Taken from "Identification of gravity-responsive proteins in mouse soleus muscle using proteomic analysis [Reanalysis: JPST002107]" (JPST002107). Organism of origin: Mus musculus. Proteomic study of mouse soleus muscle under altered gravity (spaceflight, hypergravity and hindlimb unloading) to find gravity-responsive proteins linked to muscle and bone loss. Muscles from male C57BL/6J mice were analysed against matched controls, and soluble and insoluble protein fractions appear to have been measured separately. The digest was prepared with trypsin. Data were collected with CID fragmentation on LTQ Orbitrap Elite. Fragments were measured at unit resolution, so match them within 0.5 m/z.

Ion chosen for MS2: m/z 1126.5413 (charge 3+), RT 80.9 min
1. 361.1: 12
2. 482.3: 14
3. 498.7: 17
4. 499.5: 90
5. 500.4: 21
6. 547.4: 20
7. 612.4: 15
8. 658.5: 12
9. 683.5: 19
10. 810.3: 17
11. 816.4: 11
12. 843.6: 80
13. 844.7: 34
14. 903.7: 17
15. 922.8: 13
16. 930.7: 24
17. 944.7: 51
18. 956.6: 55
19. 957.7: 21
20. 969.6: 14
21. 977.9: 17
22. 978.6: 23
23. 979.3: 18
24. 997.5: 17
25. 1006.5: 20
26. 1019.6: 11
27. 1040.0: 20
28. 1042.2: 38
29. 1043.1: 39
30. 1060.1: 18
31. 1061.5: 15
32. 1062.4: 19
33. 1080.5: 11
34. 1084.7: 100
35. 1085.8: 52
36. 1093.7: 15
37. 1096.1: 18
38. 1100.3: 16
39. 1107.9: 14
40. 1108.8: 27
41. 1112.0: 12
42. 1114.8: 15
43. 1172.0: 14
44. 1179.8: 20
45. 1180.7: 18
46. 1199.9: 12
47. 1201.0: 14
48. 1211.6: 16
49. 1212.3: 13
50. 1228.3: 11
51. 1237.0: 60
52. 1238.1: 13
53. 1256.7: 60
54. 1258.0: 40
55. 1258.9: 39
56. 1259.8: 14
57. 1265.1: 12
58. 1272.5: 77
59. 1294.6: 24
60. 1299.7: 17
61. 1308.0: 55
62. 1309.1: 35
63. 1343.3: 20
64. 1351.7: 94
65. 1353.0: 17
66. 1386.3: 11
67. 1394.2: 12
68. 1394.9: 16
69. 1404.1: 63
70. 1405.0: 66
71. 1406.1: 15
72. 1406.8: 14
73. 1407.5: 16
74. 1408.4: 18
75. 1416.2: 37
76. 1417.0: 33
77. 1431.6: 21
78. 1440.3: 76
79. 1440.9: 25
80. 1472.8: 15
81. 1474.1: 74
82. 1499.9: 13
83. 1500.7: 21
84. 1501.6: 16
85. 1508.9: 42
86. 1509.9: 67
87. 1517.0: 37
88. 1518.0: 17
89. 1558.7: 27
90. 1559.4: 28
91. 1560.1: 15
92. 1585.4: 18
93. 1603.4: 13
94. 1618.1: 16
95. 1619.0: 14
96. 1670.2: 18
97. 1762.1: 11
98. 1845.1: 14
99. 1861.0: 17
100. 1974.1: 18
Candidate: TC[+57.0215]VADESAAN[+0.9840]C[+57.0215]DKSLHTLFGDKLC[+57.0215]AIPNLR, doubtful, 25%
Fragment matches: 499.5 (y4) | 612.4 (y5) | 683.5 (y6) | 843.6 (y7) | 956.6 (y8) | 1084.7 (y9) | 1199.9 (y10) | 1256.7 (y11) | 1404.1 (y12) | 1517.0 (y13) | 1618.1 (y14) | 1042.2 (y18++) | 1179.8 (y20++) | 1237.0 (y21++) | 1272.5 (y22++) | 1308.0 (y23++) | 1351.7 (y24++) | 1416.2 (y25++) | 944.7 (y25+++) | 1474.1 (y26++) | 1040.0 (y28+++) | 361.1 (b3) | 547.4 (b5) | 1061.5 (b19++) | 1211.6 (b22++) | 1440.3 (b26++) | 482.3 (y4-NH3) | 1499.9 (y13-NH3) | 816.4 (b8-H2O) | 1406.8 (b13-NH3) | 979.3 (b18-H2O++) | 500.4 (y4 isotope) | 844.7 (y7 isotope) | 957.7 (y8 isotope) | 1085.8 (y9 isotope) | 1405.0 (y12 isotope) | 1518.0 (y13 isotope) | 1619.0 (y14 isotope)